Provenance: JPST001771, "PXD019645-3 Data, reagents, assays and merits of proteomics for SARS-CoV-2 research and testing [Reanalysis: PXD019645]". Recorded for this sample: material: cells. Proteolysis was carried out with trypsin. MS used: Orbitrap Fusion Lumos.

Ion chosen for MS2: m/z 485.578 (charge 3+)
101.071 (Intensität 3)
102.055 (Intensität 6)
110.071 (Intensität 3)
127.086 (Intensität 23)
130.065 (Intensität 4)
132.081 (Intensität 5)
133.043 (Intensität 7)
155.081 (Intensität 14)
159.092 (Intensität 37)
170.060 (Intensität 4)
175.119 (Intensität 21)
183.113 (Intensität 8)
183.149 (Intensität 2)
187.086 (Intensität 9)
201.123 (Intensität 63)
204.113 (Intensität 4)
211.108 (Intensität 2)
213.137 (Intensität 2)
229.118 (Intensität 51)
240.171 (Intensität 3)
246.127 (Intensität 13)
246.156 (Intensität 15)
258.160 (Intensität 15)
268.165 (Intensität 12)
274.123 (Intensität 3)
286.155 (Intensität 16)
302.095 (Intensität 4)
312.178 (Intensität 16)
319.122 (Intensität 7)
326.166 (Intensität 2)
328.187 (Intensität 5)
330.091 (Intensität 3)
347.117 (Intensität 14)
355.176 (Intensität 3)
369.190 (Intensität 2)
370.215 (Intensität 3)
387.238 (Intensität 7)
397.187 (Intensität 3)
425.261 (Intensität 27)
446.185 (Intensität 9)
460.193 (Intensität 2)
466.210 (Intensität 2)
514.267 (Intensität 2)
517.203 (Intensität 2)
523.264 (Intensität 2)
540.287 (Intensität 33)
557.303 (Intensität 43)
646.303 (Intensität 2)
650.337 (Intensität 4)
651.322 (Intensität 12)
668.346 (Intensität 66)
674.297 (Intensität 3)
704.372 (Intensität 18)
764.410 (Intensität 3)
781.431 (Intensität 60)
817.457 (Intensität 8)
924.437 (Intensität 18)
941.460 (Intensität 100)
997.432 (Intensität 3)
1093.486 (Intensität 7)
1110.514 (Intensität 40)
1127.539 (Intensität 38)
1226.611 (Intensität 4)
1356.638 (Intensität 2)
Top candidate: VEVWC(cam)IQDLHR (99%)
Modified residues: carbamidomethylation on C5; Chemical formula: C64H99N19O18S; Calculated mass: 1453.7136 Da; Explained intensity: 77%; Bond coverage: 9 of 10; Measured neutral mass: 1453.712 Da; Residues whose order the peaks leave open: V1-E2
Matched peaks:
101.071 (Intensität 3) imm Q
102.055 (Intensität 6) imm E
110.071 (Intensität 3) imm H
127.086 (Intensität 23) none
130.065 (Intensität 4) none
132.081 (Intensität 5) none
133.043 (Intensität 7) imm C(cam)
155.081 (Intensität 14) none
159.092 (Intensität 37) imm W
170.060 (Intensität 4) none
175.119 (Intensität 21) y1+
183.113 (Intensität 8) none
183.149 (Intensität 2) none
187.086 (Intensität 9) none
201.123 (Intensität 63) a2+
204.113 (Intensität 4) none
211.108 (Intensität 2) b2-H2O+
213.137 (Intensität 2) y3++
229.118 (Intensität 51) b2+
240.171 (Intensität 3) none
246.127 (Intensität 13) int(C(cam)I-CO)
246.156 (Intensität 15) none
258.160 (Intensität 15) int(VW-CO)
268.165 (Intensität 12) none
274.123 (Intensität 3) int(C(cam)I)
286.155 (Intensität 16) int(VW)
302.095 (Intensität 4) none
312.178 (Intensität 16) y2+
319.122 (Intensität 7) int(WC(cam)-CO)
326.166 (Intensität 2) y5-NH3++
328.187 (Intensität 5) b3+
330.091 (Intensität 3) none
347.117 (Intensität 14) int(WC(cam))
355.176 (Intensität 3) none
369.190 (Intensität 2) none
370.215 (Intensität 3) none
387.238 (Intensität 7) none
397.187 (Intensität 3) none
425.261 (Intensität 27) y3+
446.185 (Intensität 9) int(VWC(cam))
460.193 (Intensität 2) none
466.210 (Intensität 2) none
514.267 (Intensität 2) b4+
517.203 (Intensität 2) int(C(cam)IQD)
523.264 (Intensität 2) y4-NH3+
540.287 (Intensität 33) y4+
557.303 (Intensität 43) none
646.303 (Intensität 2) a5+
650.337 (Intensität 4) y5-H2O+
651.322 (Intensität 12) y5-NH3+
668.346 (Intensität 66) y5+
674.297 (Intensität 3) b5+
704.372 (Intensität 18) none
764.410 (Intensität 3) y6-NH3+
781.431 (Intensität 60) y6+
817.457 (Intensität 8) none
924.437 (Intensität 18) y7-NH3+
941.460 (Intensität 100) y7+
997.432 (Intensität 3) none
1093.486 (Intensität 7) none
1110.514 (Intensität 40) y8-NH3+
1127.539 (Intensität 38) y8+
1226.611 (Intensität 4) y9+
1356.638 (Intensität 2) none
Looks chimeric with: GPLFPVDAR, charge 2, m/z 486.27; its peaks: b2+ 155.081, y2+ 246.156, b3+ 268.165, y5+ 557.303, y6+ 704.372, y7+ 817.457